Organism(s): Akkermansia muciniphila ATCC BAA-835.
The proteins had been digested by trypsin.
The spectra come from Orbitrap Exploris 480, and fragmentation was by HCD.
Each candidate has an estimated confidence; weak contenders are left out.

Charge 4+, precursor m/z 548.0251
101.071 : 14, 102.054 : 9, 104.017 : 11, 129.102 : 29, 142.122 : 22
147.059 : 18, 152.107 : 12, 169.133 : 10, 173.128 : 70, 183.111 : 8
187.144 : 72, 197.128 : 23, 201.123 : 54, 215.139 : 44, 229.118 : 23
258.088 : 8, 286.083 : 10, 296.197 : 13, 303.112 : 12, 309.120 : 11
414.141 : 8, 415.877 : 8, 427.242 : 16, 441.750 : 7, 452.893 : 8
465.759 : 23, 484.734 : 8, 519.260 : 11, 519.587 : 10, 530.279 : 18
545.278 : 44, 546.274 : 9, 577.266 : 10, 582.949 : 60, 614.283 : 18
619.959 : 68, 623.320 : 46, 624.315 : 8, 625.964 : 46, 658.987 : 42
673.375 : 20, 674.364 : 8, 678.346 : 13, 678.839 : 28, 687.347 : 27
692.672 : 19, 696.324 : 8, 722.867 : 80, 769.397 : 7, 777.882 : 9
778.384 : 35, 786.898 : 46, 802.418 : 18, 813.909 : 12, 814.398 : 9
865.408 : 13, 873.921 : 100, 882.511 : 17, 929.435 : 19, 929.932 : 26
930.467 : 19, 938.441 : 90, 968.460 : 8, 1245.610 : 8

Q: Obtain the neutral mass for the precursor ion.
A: 2188.071 Da, the result of (m/z minus 1.00728) times 4.

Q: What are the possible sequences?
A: LTVEC[+71.0371]QAQWEKEKGQNAR, 0.90

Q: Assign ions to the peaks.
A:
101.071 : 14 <imm Q>, 102.054 : 9 <imm E>, 104.017 : 11 <unknown>, 129.102 : 29 <unknown>, 142.122 : 22 <unknown>
147.059 : 18 <unknown>, 152.107 : 12 <unknown>, 169.133 : 10 <unknown>, 173.128 : 70 <internal TV-CO>, 183.111 : 8 <internal TV-H2O>
187.144 : 72 <a2>, 197.128 : 23 <b2-H2O>, 201.123 : 54 <internal TV>, 215.139 : 44 <b2>, 229.118 : 23 <internal VE>
258.088 : 8 <unknown>, 286.083 : 10 <unknown>, 296.197 : 13 <b3-H2O>, 303.112 : 12 <internal C[+71.0371]Q>, 309.120 : 11 <unknown>
414.141 : 8 <unknown>, 415.877 : 8 <unknown>, 427.242 : 16 <unknown>, 441.750 : 7 <unknown>, 452.893 : 8 <unknown>
465.759 : 23 <y8++>, 484.734 : 8 <unknown>, 519.260 : 11 <unknown>, 519.587 : 10 <unknown>, 530.279 : 18 <y9++>
545.278 : 44 <y5>, 546.274 : 9 <unknown>, 577.266 : 10 <unknown>, 582.949 : 60 <y14+++>, 614.283 : 18 <unknown>
619.959 : 68 <unknown>, 623.320 : 46 <y10++>, 624.315 : 8 <unknown>, 625.964 : 46 <y15+++>, 658.987 : 42 <y16+++>
673.375 : 20 <y6>, 674.364 : 8 <unknown>, 678.346 : 13 <y11-H2O++>, 678.839 : 28 <y11-NH3++>, 687.347 : 27 <y11++>
692.672 : 19 <y17+++>, 696.324 : 8 <unknown>, 722.867 : 80 <y12++>, 769.397 : 7 <unknown>, 777.882 : 9 <unknown>
778.384 : 35 <y13-NH3++>, 786.898 : 46 <y13++>, 802.418 : 18 <y7>, 813.909 : 12 <unknown>, 814.398 : 9 <b13-NH3++>
865.408 : 13 <y14-NH3++>, 873.921 : 100 <y14++>, 882.511 : 17 <unknown>, 929.435 : 19 <y15-H2O++>, 929.932 : 26 <y15-NH3++>
930.467 : 19 <unknown>, 938.441 : 90 <y15++>, 968.460 : 8 <unknown>, 1245.610 : 8 <unknown>

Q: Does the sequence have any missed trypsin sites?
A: Missed sites: 2, after K11 and K13.

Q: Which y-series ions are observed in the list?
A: y5, y6, y7, y8, y9, y10, y11, y12, y13, y14, y15, y16 and y17.